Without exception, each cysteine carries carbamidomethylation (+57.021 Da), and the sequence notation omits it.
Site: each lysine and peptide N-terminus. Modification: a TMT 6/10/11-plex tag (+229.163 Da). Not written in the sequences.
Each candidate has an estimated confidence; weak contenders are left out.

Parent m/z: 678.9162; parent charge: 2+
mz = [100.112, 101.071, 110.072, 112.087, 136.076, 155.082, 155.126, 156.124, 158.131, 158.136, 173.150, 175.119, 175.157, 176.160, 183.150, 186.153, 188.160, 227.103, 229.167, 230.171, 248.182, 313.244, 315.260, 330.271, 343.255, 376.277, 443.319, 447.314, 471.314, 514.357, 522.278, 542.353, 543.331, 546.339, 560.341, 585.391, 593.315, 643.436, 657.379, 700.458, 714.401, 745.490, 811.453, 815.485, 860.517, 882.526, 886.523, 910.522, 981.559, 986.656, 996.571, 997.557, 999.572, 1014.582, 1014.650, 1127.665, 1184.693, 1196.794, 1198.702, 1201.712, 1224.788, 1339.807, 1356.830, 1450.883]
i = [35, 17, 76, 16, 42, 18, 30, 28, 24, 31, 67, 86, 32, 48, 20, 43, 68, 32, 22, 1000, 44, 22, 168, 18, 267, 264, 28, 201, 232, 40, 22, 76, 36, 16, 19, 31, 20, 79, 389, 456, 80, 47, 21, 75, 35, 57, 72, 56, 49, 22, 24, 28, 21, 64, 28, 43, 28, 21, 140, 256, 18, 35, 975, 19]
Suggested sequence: LQAN[+0.9840]GPVAK - 99%
Modifications: deamidation on N4
Formula: C55[13C]8H107N13[15N]2O17
Precursor mass error: +0.0 ppm
Share of listed intensity explained: 74%
Bonds covered: 8 of 8
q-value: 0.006
Source protein: Nucleolar and coiled-body phosphoprotein 1 (NOLC1, Q14978)
Position in protein: 68-76
Organism: Homo sapiens
Explained peaks:
* 101.07 = immonium Q
* 155.08 = internal-GP
* 230.17 = intact tag
* 315.26 = a1
* 343.26 = b1
* 376.28 = y1
* 443.32 = a2
* 447.31 = y2
* 471.31 = b2
* 514.36 = a3
* 542.35 = b3
* 643.44 = y4
* 657.38 = b4
* 700.46 = y5
* 714.40 = b5
* 811.45 = b6
* 815.49 = y6
* 882.53 = a7
* 886.52 = y7
* 910.52 = b7
* 981.56 = b8
* 997.56 = y8-NH3
* 1014.58 = y8
* 1356.83 = prec

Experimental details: The sample was sourced from Homo sapiens. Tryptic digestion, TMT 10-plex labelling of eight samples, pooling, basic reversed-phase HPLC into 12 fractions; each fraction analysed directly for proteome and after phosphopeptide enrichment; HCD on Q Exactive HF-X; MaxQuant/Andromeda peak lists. Sample details: strain: iPSC line with NKX2-1 GFP and SFTPC tdTomato reporters; material: iPSC-derived alveolar epithelial type 2 cells; genotype: doxycycline-inducible KRAS G12D in AAVS1; extract: whole proteome; tmt mix: doxycycline vs vehicle. The peptides result from digestion with trypsin. Spectrometer: Q Exactive HF-X. Where isotope peaks gave a fragment's charge, it was converted to its singly charged m/z.